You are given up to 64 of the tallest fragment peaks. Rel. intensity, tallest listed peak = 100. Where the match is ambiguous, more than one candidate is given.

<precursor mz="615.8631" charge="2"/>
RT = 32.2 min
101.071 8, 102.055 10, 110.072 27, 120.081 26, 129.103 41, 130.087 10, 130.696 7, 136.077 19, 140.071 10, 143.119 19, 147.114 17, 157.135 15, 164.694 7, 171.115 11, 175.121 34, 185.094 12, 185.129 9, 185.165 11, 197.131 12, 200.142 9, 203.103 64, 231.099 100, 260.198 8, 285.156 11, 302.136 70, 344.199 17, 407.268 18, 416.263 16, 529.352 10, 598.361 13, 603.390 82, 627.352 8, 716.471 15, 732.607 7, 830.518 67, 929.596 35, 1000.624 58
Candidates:
#1 TEAVNLPVFLK: very high, 99%
Bond coverage: 8 of 10; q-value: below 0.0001; Organism: Acididesulfobacillus acetoxydans
Peak identities:
ion	m/z
immonium E	102.055
immonium F	120.081
y1-H2O	129.103
y1-NH3	130.087
internal AV-CO	143.119
y1	147.114
internal AV	171.115
internal PV	197.131
a2	203.103
b2	231.099
y2	260.198
internal AVN	285.156
b3	302.136
internal PVF	344.199
y3	407.268
y5	603.390
y6	716.471
y7	830.518
y8	929.596
y9	1000.624

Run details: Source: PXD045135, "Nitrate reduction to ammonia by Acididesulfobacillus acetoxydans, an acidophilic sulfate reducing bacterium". Sample: Acididesulfobacillus acetoxydans. Digestion was done with trypsin. For these measurements the instrument was Orbitrap Exploris 480 and fragmentation was done by HCD.